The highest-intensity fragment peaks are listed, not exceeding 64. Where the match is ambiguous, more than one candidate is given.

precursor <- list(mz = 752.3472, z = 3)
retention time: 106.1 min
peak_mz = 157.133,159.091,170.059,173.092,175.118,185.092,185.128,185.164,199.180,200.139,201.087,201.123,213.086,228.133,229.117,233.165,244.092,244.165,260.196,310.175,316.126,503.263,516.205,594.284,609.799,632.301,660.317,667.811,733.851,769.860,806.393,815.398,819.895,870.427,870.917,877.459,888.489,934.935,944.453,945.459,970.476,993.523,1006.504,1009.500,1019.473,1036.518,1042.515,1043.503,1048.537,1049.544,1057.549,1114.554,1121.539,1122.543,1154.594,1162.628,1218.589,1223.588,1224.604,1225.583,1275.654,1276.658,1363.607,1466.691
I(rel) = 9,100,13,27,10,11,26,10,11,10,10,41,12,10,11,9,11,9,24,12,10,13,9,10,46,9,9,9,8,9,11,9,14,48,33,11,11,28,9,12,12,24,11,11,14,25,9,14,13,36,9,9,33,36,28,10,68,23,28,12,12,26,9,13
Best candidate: AEWETTADQTEFERDWIK (99%)
Molecular formula: C100H143N25O35
Calculated monoisotopic mass: 2254.0178 Da
Precursor mass error: +0.9 ppm
Intensity explained: 33%
Cleavages seen: 9 of 17
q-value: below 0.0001
Neutral mass: 2254.020 Da
Residues the ladder does not order: A1-E2, T6-A7, D8-Q9, F12-W16, I17-K18
What each peak is:
159.091: imm W
173.092: a2
201.087: b2
260.196: y2
516.205: b4
667.811: y10-NH3^2
733.851: y11^2
819.895: y13^2
870.427: y14^2
934.935: y15^2
993.523: y7
1019.473: y16-NH3^2
1122.543: y8
1223.588: y9
1466.691: y11

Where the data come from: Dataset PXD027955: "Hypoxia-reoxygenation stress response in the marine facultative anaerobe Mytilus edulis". Sample source (organism): Mytilus edulis. The sample: material: digestive gland mitochondria; extract: phosphoprotein enrichment; treatment: normoxic control. Proteolysis was carried out with trypsin. Data were collected on Q Exactive.